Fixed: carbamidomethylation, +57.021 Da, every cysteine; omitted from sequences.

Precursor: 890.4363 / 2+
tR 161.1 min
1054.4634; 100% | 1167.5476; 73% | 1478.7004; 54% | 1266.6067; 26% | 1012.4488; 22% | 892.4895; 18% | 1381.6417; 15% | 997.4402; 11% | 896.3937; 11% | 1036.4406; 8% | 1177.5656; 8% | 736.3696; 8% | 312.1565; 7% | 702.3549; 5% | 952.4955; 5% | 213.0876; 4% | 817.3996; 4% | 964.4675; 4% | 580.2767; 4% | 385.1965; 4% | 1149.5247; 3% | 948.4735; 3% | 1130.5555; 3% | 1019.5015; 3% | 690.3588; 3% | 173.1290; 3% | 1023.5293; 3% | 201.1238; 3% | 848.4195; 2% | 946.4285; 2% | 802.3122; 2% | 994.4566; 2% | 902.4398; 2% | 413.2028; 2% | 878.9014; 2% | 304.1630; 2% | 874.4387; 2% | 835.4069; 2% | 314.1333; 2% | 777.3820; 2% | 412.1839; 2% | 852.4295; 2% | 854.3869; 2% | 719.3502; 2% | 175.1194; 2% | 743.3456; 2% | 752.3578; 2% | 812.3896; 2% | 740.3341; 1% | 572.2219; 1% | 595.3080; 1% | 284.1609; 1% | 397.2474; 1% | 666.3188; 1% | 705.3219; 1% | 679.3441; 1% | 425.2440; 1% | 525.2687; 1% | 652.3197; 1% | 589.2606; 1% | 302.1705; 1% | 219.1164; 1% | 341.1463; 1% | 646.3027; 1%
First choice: SITPDVLGTCGVFEER
Assignment confidence: almost certain, 99%
Mods: only the fixed ones
Calculated monoisotopic mass: 1778.8509 Da
Error: +4.0 ppm
Share of listed intensity explained: 72%
Backbone bonds with an ion: 13 of 15
Source protein: T-complex protein 1 subunit eta (BN1205_054440, A0A125YFZ4)
Location: 338-353
Species: Toxoplasma gondii
Cleavage: one end was not made by the enzyme
Order not shown by the fragments: S1-I2, F13-E14
Peaks accounted for: 173.1290: a2; 175.1194: y1; 201.1238: b2; 213.0876: int. PD; 284.1609: b3-H2O; 302.1705: b3; 304.1630: y2; 312.1565: int. PDV; 314.1333: int. TPD; 413.2028: int. TPDV; 580.2767: y4; 595.3080: b6-H2O; 679.3441: y5; 736.3696: y6; 896.3937: y7; 997.4402: y8; 1036.4406: y9-H2O; 1054.4634: y9; 1149.5247: y10-H2O; 1167.5476: y10; 1266.6067: y11; 1381.6417: y12; 1478.7004: y13

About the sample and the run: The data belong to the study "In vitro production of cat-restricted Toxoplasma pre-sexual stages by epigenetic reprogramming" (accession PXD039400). The study covers Homo sapiens and Toxoplasma gondii RH. Sample details: strain: RH AP2XII-1 mAID / AP2XI-2 mAID; material: infected human foreskin fibroblast cells; genotype: AP2XII-1 and AP2XI-2 conditional double knockdown (auxin-inducible degron); treatment: indole-3-acetic acid (AP2 depletion); time: 48 h; medium: DMEM with 10% fetal bovine serum. The proteins underwent trypsin digestion. The data come from Q Exactive HF.